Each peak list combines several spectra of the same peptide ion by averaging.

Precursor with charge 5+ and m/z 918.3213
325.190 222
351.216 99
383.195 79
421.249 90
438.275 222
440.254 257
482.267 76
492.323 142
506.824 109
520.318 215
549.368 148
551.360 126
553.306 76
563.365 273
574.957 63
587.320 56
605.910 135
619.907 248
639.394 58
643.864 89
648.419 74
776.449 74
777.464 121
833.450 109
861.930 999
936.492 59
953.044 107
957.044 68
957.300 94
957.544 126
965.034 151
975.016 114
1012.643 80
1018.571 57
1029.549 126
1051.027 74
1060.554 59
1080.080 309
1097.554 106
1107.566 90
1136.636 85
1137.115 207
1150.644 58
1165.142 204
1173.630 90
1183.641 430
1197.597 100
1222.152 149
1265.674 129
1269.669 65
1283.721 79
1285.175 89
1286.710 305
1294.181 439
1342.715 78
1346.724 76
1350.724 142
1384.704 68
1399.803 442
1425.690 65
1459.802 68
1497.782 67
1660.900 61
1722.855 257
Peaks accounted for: 639.394 y5, 776.449 y6, 1018.571 y8, 1346.724 y11, 1459.802 y12, 965.034 y17++, 1029.549 y18++, 1080.080 y19++, 1136.636 y20++, 1165.142 y21++, 1222.152 y22++, 1265.674 y23++, 1294.181 y24++, 1350.724 y25++, 1285.175 y24-H2O++, 1399.803 b27-NH3++
Possible identities:
  QKQHLKGLAHPLKPVVLLGSNGLTEGVLAEIEQALEHHELIK (fairly confident, 90%)
Mods: none | Matched intensity: 27% | Source protein: RNA-binding protein YhbY (yhbY, P0AGK4) | Organism: Escherichia coli | Stretches of unproven order: Q1-L17, G26-E30, E32-A34, L35-E36, H38-K42

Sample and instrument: The sample under study is from Escherichia coli. Fragmentation was carried out by HCD.